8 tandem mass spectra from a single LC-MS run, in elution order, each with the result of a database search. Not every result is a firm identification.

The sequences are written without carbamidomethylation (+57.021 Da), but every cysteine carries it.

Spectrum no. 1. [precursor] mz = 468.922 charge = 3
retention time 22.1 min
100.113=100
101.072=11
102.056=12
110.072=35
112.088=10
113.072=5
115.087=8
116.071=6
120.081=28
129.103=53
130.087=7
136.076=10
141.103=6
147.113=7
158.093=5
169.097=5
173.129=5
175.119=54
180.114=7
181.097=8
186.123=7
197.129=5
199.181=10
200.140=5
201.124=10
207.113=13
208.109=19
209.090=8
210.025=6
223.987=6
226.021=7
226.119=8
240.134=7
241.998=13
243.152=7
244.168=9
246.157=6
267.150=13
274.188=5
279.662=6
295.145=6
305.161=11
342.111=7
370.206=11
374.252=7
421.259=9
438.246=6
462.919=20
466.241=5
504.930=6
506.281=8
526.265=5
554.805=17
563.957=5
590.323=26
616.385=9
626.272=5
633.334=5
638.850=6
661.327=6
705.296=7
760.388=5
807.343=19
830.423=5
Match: QPAPPREAHFVR
Confidence: confident
Monoisotopic mass: 1403.7422 Da | Intensity explained: 40% | Cleavages seen: 8 of 11 | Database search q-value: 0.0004
Explained peaks:
100.113=100 [unassigned]
101.072=11 [a1]
102.056=12 [imm E]
110.072=35 [imm H]
112.088=10 [imm R-NH3]
113.072=5 [unassigned]
115.087=8 [unassigned]
116.071=6 [unassigned]
120.081=28 [imm F]
129.103=53 [unassigned]
130.087=7 [unassigned]
136.076=10 [unassigned]
141.103=6 [unassigned]
147.113=7 [unassigned]
158.093=5 [y1-NH3]
169.097=5 [unassigned]
173.129=5 [unassigned]
175.119=54 [y1]
180.114=7 [unassigned]
181.097=8 [unassigned]
186.123=7 [unassigned]
197.129=5 [unassigned]
199.181=10 [unassigned]
200.140=5 [unassigned]
201.124=10 [unassigned]
207.113=13 [unassigned]
208.109=19 [b2-H2O]
209.090=8 [b2-NH3]
210.025=6 [unassigned]
223.987=6 [unassigned]
226.021=7 [unassigned]
226.119=8 [b2]
240.134=7 [unassigned]
241.998=13 [unassigned]
243.152=7 [unassigned]
244.168=9 [unassigned]
246.157=6 [unassigned]
267.150=13 [unassigned]
274.188=5 [y2]
279.662=6 [y4^2]
295.145=6 [unassigned]
305.161=11 [unassigned]
342.111=7 [unassigned]
370.206=11 [y9^3]
374.252=7 [unassigned]
421.259=9 [y3]
438.246=6 [unassigned]
462.919=20 [prec-H2O^3]
466.241=5 [unassigned]
504.930=6 [unassigned]
506.281=8 [y8^2]
526.265=5 [unassigned]
554.805=17 [y9^2]
563.957=5 [unassigned]
590.323=26 [y10^2]
616.385=9 [unassigned]
626.272=5 [unassigned]
633.334=5 [unassigned]
638.850=6 [y11^2]
661.327=6 [unassigned]
705.296=7 [unassigned]
760.388=5 [unassigned]
807.343=19 [unassigned]
830.423=5 [b8-NH3]

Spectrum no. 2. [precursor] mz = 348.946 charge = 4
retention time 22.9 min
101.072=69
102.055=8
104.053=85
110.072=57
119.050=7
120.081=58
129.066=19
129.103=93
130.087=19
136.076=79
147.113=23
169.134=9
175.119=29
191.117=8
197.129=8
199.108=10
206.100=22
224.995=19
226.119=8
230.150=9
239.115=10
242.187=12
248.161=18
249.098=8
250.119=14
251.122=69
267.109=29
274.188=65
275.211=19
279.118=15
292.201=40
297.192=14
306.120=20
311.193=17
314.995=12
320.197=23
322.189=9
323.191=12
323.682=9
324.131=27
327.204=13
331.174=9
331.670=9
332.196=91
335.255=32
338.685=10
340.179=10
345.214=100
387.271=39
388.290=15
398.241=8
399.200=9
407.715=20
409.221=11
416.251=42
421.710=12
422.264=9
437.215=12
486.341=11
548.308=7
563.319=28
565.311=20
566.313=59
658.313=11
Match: HEGLKNYYLKK
Confidence: confident
Monoisotopic mass: 1391.7561 Da | Intensity explained: 29% | Cleavages seen: 9 of 10 | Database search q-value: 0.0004
Explained peaks:
101.072=69 [unassigned]
102.055=8 [imm E]
104.053=85 [unassigned]
110.072=57 [imm H]
119.050=7 [unassigned]
120.081=58 [unassigned]
129.066=19 [unassigned]
129.103=93 [y1-H2O]
130.087=19 [y1-NH3]
136.076=79 [imm Y]
147.113=23 [y1]
169.134=9 [unassigned]
175.119=29 [unassigned]
191.117=8 [unassigned]
197.129=8 [unassigned]
199.108=10 [unassigned]
206.100=22 [unassigned]
224.995=19 [unassigned]
226.119=8 [unassigned]
230.150=9 [unassigned]
239.115=10 [a2]
242.187=12 [unassigned]
248.161=18 [unassigned]
249.098=8 [b2-H2O]
250.119=14 [unassigned]
251.122=69 [unassigned]
267.109=29 [b2]
274.188=65 [unassigned]
275.211=19 [y2]
279.118=15 [unassigned]
292.201=40 [unassigned]
297.192=14 [unassigned]
306.120=20 [b3-H2O]
311.193=17 [unassigned]
314.995=12 [unassigned]
320.197=23 [unassigned]
322.189=9 [unassigned]
323.191=12 [unassigned]
323.682=9 [unassigned]
324.131=27 [b3]
327.204=13 [unassigned]
331.174=9 [b6-H2O^2]
331.670=9 [b6-NH3^2]
332.196=91 [unassigned]
335.255=32 [unassigned]
338.685=10 [unassigned]
340.179=10 [b6^2]
345.214=100 [unassigned]
387.271=39 [unassigned]
388.290=15 [y3]
398.241=8 [unassigned]
399.200=9 [unassigned]
407.715=20 [unassigned]
409.221=11 [a4]
416.251=42 [unassigned]
421.710=12 [b7^2]
422.264=9 [unassigned]
437.215=12 [b4]
486.341=11 [unassigned]
548.308=7 [unassigned]
563.319=28 [unassigned]
565.311=20 [b5]
566.313=59 [unassigned]
658.313=11 [unassigned]

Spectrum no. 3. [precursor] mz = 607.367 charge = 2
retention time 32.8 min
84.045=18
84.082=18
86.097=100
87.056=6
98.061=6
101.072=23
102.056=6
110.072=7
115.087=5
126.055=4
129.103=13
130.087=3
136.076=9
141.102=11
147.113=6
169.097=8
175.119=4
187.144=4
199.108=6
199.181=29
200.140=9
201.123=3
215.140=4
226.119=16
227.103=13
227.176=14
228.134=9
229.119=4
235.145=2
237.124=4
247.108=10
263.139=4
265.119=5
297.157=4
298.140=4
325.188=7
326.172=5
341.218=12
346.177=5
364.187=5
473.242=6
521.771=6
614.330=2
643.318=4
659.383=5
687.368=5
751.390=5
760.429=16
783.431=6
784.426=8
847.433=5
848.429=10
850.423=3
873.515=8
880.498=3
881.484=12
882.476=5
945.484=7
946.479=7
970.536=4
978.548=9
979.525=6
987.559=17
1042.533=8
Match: LLNLTERQVK
Confidence: tentative
Other possibilities: ILNLTERQVK (tentative)
The I/L forms fit the peaks equally well.
Explained peaks (best match):
84.045=18 [imm E-H2O]
84.082=18 [imm K-NH3]
86.097=100 [imm L/I]
87.056=6 [imm N]
98.061=6 [unassigned]
101.072=23 [imm Q]
102.056=6 [imm E]
110.072=7 [unassigned]
115.087=5 [unassigned]
126.055=4 [unassigned]
129.103=13 [y1-H2O]
130.087=3 [y1-NH3]
136.076=9 [unassigned]
141.102=11 [unassigned]
147.113=6 [y1]
169.097=8 [unassigned]
175.119=4 [unassigned]
187.144=4 [unassigned]
199.108=6 [unassigned]
199.181=29 [a2]
200.140=9 [unassigned]
201.123=3 [unassigned]
215.140=4 [unassigned]
226.119=16 [unassigned]
227.103=13 [unassigned]
227.176=14 [b2]
228.134=9 [unassigned]
229.119=4 [unassigned]
235.145=2 [unassigned]
237.124=4 [unassigned]
247.108=10 [unassigned]
263.139=4 [unassigned]
265.119=5 [unassigned]
297.157=4 [unassigned]
298.140=4 [unassigned]
325.188=7 [unassigned]
326.172=5 [unassigned]
341.218=12 [b3]
346.177=5 [unassigned]
364.187=5 [unassigned]
473.242=6 [unassigned]
521.771=6 [unassigned]
614.330=2 [unassigned]
643.318=4 [unassigned]
659.383=5 [y5]
687.368=5 [unassigned]
751.390=5 [unassigned]
760.429=16 [y6]
783.431=6 [unassigned]
784.426=8 [unassigned]
847.433=5 [unassigned]
848.429=10 [unassigned]
850.423=3 [unassigned]
873.515=8 [y7]
880.498=3 [unassigned]
881.484=12 [unassigned]
882.476=5 [unassigned]
945.484=7 [unassigned]
946.479=7 [unassigned]
970.536=4 [y8-NH3]
978.548=9 [unassigned]
979.525=6 [unassigned]
987.559=17 [y8]
1042.533=8 [unassigned]

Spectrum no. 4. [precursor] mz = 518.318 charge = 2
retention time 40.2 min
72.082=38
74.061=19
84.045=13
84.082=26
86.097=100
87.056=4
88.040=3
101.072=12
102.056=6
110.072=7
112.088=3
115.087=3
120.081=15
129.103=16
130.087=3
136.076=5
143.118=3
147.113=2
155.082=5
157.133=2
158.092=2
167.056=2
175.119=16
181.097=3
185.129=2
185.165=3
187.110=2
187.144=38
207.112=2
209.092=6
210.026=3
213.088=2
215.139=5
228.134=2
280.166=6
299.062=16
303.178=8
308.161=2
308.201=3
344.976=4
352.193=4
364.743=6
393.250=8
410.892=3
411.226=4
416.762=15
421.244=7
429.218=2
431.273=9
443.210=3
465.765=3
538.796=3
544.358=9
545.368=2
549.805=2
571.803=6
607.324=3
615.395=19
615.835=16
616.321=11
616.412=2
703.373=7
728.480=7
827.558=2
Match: [Gln->pyro-Glu]-QPVLAIKGAR
Confidence: confident
Monoisotopic mass: 1034.6237 Da | Intensity explained: 54% | Cleavages seen: 7 of 9 | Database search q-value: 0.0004
Explained peaks:
72.082=38 [imm V]
74.061=19 [unassigned]
84.045=13 [a1]
84.082=26 [imm K-NH3]
86.097=100 [imm L/I]
87.056=4 [unassigned]
88.040=3 [unassigned]
101.072=12 [imm Q]
102.056=6 [unassigned]
110.072=7 [unassigned]
112.088=3 [imm R-NH3]
115.087=3 [unassigned]
120.081=15 [unassigned]
129.103=16 [unassigned]
130.087=3 [unassigned]
136.076=5 [unassigned]
143.118=3 [unassigned]
147.113=2 [unassigned]
155.082=5 [unassigned]
157.133=2 [internal-LA-CO]
158.092=2 [y1-NH3]
167.056=2 [unassigned]
175.119=16 [y1]
181.097=3 [a2]
185.129=2 [internal-LA]
185.165=3 [unassigned]
187.110=2 [unassigned]
187.144=38 [unassigned]
207.112=2 [unassigned]
209.092=6 [b2]
210.026=3 [unassigned]
213.088=2 [unassigned]
215.139=5 [unassigned]
228.134=2 [unassigned]
280.166=6 [a3]
299.062=16 [unassigned]
303.178=8 [y3]
308.161=2 [b3]
308.201=3 [y6^2]
344.976=4 [unassigned]
352.193=4 [unassigned]
364.743=6 [y7^2]
393.250=8 [a4]
410.892=3 [unassigned]
411.226=4 [unassigned]
416.762=15 [unassigned]
421.244=7 [b4]
429.218=2 [unassigned]
431.273=9 [y4]
443.210=3 [unassigned]
465.765=3 [unassigned]
538.796=3 [unassigned]
544.358=9 [y5]
545.368=2 [unassigned]
549.805=2 [unassigned]
571.803=6 [unassigned]
607.324=3 [unassigned]
615.395=19 [y6]
615.835=16 [unassigned]
616.321=11 [unassigned]
616.412=2 [unassigned]
703.373=7 [unassigned]
728.480=7 [y7]
827.558=2 [unassigned]

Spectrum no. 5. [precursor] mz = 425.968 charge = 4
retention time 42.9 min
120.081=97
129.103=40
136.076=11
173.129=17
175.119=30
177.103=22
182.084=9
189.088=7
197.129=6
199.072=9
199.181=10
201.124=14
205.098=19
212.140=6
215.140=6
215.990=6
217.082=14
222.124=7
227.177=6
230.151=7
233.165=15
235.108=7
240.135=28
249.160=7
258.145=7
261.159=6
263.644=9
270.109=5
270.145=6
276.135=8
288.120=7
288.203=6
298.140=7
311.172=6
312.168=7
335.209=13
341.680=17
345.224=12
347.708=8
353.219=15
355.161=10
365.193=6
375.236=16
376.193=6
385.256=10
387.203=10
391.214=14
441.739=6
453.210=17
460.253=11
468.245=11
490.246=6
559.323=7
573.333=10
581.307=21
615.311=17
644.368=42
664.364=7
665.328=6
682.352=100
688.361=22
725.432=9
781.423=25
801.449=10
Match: EKIDFADTVTKYDR
Confidence: confident
Monoisotopic mass: 1699.8417 Da | Intensity explained: 54% | Cleavages seen: 7 of 13 | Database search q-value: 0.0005
Explained peaks:
120.081=97 [imm F]
129.103=40 [unassigned]
136.076=11 [imm Y]
173.129=17 [internal-TV-CO]
175.119=30 [y1]
177.103=22 [unassigned]
182.084=9 [unassigned]
189.088=7 [internal-DT-CO]
197.129=6 [unassigned]
199.072=9 [internal-DT-H2O]
199.181=10 [unassigned]
201.124=14 [internal-TV]
205.098=19 [unassigned]
212.140=6 [unassigned]
215.140=6 [unassigned]
215.990=6 [unassigned]
217.082=14 [internal-DT]
222.124=7 [unassigned]
227.177=6 [unassigned]
230.151=7 [a2]
233.165=15 [unassigned]
235.108=7 [unassigned]
240.135=28 [b2-H2O]
249.160=7 [unassigned]
258.145=7 [b2]
261.159=6 [unassigned]
263.644=9 [unassigned]
270.109=5 [internal-ADT-H2O]
270.145=6 [unassigned]
276.135=8 [unassigned]
288.120=7 [internal-ADT]
288.203=6 [unassigned]
298.140=7 [unassigned]
311.172=6 [unassigned]
312.168=7 [unassigned]
335.209=13 [unassigned]
341.680=17 [y5^2]
345.224=12 [unassigned]
347.708=8 [unassigned]
353.219=15 [b3-H2O]
355.161=10 [unassigned]
365.193=6 [unassigned]
375.236=16 [unassigned]
376.193=6 [unassigned]
385.256=10 [unassigned]
387.203=10 [unassigned]
391.214=14 [y6^2]
441.739=6 [y7^2]
453.210=17 [y3]
460.253=11 [unassigned]
468.245=11 [b4-H2O]
490.246=6 [y8-H2O^2]
559.323=7 [unassigned]
573.333=10 [unassigned]
581.307=21 [y4]
615.311=17 [b5-H2O]
644.368=42 [unassigned]
664.364=7 [unassigned]
665.328=6 [y5-NH3]
682.352=100 [y5]
688.361=22 [unassigned]
725.432=9 [unassigned]
781.423=25 [y6]
801.449=10 [unassigned]

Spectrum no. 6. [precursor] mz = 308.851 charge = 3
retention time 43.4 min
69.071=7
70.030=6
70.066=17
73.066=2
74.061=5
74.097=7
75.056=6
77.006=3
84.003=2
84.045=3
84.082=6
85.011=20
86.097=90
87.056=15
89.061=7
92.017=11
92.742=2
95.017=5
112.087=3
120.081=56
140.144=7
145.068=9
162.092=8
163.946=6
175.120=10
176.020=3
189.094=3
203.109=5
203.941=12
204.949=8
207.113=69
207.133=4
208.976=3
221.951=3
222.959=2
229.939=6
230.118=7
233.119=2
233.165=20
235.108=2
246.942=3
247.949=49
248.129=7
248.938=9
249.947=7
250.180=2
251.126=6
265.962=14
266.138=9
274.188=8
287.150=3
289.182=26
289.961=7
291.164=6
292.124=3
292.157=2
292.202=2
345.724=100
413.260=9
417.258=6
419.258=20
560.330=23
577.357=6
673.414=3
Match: SFIFRVR
Confidence: confident
Monoisotopic mass: 923.5341 Da | Intensity explained: 55% | Cleavages seen: 5 of 6 | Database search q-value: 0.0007
Explained peaks:
69.071=7 [unassigned]
70.030=6 [unassigned]
70.066=17 [unassigned]
73.066=2 [unassigned]
74.061=5 [unassigned]
74.097=7 [unassigned]
75.056=6 [unassigned]
77.006=3 [unassigned]
84.003=2 [unassigned]
84.045=3 [unassigned]
84.082=6 [unassigned]
85.011=20 [unassigned]
86.097=90 [imm L/I]
87.056=15 [unassigned]
89.061=7 [unassigned]
92.017=11 [unassigned]
92.742=2 [unassigned]
95.017=5 [unassigned]
112.087=3 [imm R-NH3]
120.081=56 [imm F]
140.144=7 [unassigned]
145.068=9 [unassigned]
162.092=8 [unassigned]
163.946=6 [unassigned]
175.120=10 [y1]
176.020=3 [unassigned]
189.094=3 [unassigned]
203.109=5 [unassigned]
203.941=12 [unassigned]
204.949=8 [unassigned]
207.113=69 [a2]
207.133=4 [y3-NH3^2]
208.976=3 [unassigned]
221.951=3 [unassigned]
222.959=2 [unassigned]
229.939=6 [unassigned]
230.118=7 [unassigned]
233.119=2 [unassigned]
233.165=20 [unassigned]
235.108=2 [b2]
246.942=3 [unassigned]
247.949=49 [unassigned]
248.129=7 [unassigned]
248.938=9 [unassigned]
249.947=7 [unassigned]
250.180=2 [unassigned]
251.126=6 [unassigned]
265.962=14 [unassigned]
266.138=9 [unassigned]
274.188=8 [y2]
287.150=3 [unassigned]
289.182=26 [y4^2]
289.961=7 [unassigned]
291.164=6 [unassigned]
292.124=3 [unassigned]
292.157=2 [unassigned]
292.202=2 [unassigned]
345.724=100 [y5^2]
413.260=9 [y3-NH3]
417.258=6 [internal-IFR]
419.258=20 [y6^2]
560.330=23 [y4-NH3]
577.357=6 [y4]
673.414=3 [y5-NH3]

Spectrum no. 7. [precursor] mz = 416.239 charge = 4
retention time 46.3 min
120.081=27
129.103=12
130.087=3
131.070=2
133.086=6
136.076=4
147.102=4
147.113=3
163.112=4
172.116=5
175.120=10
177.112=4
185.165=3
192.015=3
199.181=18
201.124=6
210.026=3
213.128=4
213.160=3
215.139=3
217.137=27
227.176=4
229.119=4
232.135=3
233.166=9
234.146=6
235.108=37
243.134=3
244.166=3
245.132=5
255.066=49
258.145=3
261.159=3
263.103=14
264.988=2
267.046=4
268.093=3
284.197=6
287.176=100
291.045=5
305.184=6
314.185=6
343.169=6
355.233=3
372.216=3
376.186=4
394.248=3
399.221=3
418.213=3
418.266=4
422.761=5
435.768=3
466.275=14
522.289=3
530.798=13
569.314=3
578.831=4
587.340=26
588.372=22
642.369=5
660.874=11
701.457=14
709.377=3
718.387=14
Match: LIDFLESGKTNLRR
Confidence: confident
Monoisotopic mass: 1660.9261 Da | Intensity explained: 28% | Cleavages seen: 8 of 13 | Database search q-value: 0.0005
Explained peaks:
120.081=27 [imm F]
129.103=12 [unassigned]
130.087=3 [unassigned]
131.070=2 [unassigned]
133.086=6 [unassigned]
136.076=4 [unassigned]
147.102=4 [unassigned]
147.113=3 [unassigned]
163.112=4 [unassigned]
172.116=5 [unassigned]
175.120=10 [y1]
177.112=4 [unassigned]
185.165=3 [unassigned]
192.015=3 [unassigned]
199.181=18 [a2]
201.124=6 [unassigned]
210.026=3 [unassigned]
213.128=4 [unassigned]
213.160=3 [unassigned]
215.139=3 [unassigned]
217.137=27 [unassigned]
227.176=4 [b2]
229.119=4 [unassigned]
232.135=3 [unassigned]
233.166=9 [unassigned]
234.146=6 [unassigned]
235.108=37 [unassigned]
243.134=3 [unassigned]
244.166=3 [unassigned]
245.132=5 [unassigned]
255.066=49 [unassigned]
258.145=3 [unassigned]
261.159=3 [unassigned]
263.103=14 [unassigned]
264.988=2 [unassigned]
267.046=4 [unassigned]
268.093=3 [unassigned]
284.197=6 [unassigned]
287.176=100 [unassigned]
291.045=5 [unassigned]
305.184=6 [unassigned]
314.185=6 [unassigned]
343.169=6 [unassigned]
355.233=3 [unassigned]
372.216=3 [unassigned]
376.186=4 [internal-IDF]
394.248=3 [y6^2]
399.221=3 [unassigned]
418.213=3 [unassigned]
418.266=4 [unassigned]
422.761=5 [y7^2]
435.768=3 [unassigned]
466.275=14 [y8^2]
522.289=3 [y9-NH3^2]
530.798=13 [y9^2]
569.314=3 [unassigned]
578.831=4 [y10-NH3^2]
587.340=26 [y10^2]
588.372=22 [unassigned]
642.369=5 [y5-NH3]
660.874=11 [y11^2]
701.457=14 [unassigned]
709.377=3 [y12-H2O^2]
718.387=14 [y12^2]

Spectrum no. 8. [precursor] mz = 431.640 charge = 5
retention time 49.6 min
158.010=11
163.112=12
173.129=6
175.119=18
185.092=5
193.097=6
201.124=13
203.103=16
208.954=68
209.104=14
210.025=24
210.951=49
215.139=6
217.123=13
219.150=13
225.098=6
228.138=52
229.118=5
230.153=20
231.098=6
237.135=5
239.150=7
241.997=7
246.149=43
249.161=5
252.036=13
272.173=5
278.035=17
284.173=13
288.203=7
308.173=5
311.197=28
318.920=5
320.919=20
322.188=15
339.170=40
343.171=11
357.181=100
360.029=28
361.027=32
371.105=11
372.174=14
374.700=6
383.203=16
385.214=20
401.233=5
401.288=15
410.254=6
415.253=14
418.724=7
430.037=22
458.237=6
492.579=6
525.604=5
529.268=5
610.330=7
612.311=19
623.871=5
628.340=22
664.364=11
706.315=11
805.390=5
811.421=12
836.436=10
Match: TENTKKVIQYLAHVASSHK
Confidence: fairly confident
Monoisotopic mass: 2153.1593 Da | Intensity explained: 13% | Cleavages seen: 8 of 18 | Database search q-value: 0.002
Explained peaks:
158.010=11 [unassigned]
163.112=12 [unassigned]
173.129=6 [unassigned]
175.119=18 [unassigned]
185.092=5 [unassigned]
193.097=6 [unassigned]
201.124=13 [unassigned]
203.103=16 [a2]
208.954=68 [unassigned]
209.104=14 [unassigned]
210.025=24 [unassigned]
210.951=49 [unassigned]
215.139=6 [unassigned]
217.123=13 [unassigned]
219.150=13 [unassigned]
225.098=6 [unassigned]
228.138=52 [unassigned]
229.118=5 [unassigned]
230.153=20 [unassigned]
231.098=6 [b2]
237.135=5 [unassigned]
239.150=7 [unassigned]
241.997=7 [unassigned]
246.149=43 [unassigned]
249.161=5 [unassigned]
252.036=13 [unassigned]
272.173=5 [unassigned]
278.035=17 [unassigned]
284.173=13 [y2]
288.203=7 [unassigned]
308.173=5 [unassigned]
311.197=28 [unassigned]
318.920=5 [unassigned]
320.919=20 [unassigned]
322.188=15 [unassigned]
339.170=40 [unassigned]
343.171=11 [unassigned]
357.181=100 [unassigned]
360.029=28 [unassigned]
361.027=32 [unassigned]
371.105=11 [unassigned]
372.174=14 [unassigned]
374.700=6 [unassigned]
383.203=16 [y7^2]
385.214=20 [unassigned]
401.233=5 [b7^2]
401.288=15 [unassigned]
410.254=6 [unassigned]
415.253=14 [unassigned]
418.724=7 [y8^2]
430.037=22 [unassigned]
458.237=6 [y4]
492.579=6 [unassigned]
525.604=5 [unassigned]
529.268=5 [y5]
610.330=7 [y6-H2O]
612.311=19 [y11-NH3^2]
623.871=5 [unassigned]
628.340=22 [y6]
664.364=11 [unassigned]
706.315=11 [unassigned]
805.390=5 [unassigned]
811.421=12 [unassigned]
836.436=10 [y8]

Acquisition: Origin (species): Homo sapiens. The study asks whether the long noncoding RNA HOXA10-HOXA9 encodes a microprotein (HDSP) and how it drives gastric cancer. Mass spectrometry was used to confirm the endogenous HDSP peptide from gel bands of gastric cancer cells or specimens, to find proteins that bind HDSP or MECOM by Flag pull-down, and to find HLA-bound HDSP peptides. Proteins were cut into peptides with trypsin. Spectra from Q Exactive HF, fragmentation method HCD.